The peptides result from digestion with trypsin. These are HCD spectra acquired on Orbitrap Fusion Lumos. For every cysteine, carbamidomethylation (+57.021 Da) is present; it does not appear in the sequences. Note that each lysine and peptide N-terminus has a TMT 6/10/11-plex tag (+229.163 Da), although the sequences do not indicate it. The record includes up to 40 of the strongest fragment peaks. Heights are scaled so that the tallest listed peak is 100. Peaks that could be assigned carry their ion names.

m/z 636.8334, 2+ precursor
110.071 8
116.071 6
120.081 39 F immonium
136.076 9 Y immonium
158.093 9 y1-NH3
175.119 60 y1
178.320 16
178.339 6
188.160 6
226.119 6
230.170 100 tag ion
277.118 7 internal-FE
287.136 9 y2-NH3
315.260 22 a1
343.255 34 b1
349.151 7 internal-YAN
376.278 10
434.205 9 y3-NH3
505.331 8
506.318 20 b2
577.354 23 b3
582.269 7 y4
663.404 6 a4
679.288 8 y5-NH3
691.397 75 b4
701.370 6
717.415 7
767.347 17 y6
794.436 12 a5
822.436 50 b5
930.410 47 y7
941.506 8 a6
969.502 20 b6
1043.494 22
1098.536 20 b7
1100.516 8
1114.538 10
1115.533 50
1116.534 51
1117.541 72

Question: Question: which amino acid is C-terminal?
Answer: Arginine, i.e. R.

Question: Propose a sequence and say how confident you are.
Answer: LYANMFER [99%]

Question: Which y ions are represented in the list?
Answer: y1, y4, y6 and y7.

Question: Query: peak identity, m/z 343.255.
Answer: m/z 343.255 is labelled b1, which refers to the first residue (L), charge 1+.

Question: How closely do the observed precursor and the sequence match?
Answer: theoretical_mz=636.8340; error=-1.0 ppm.

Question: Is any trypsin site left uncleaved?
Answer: The peptide contains none.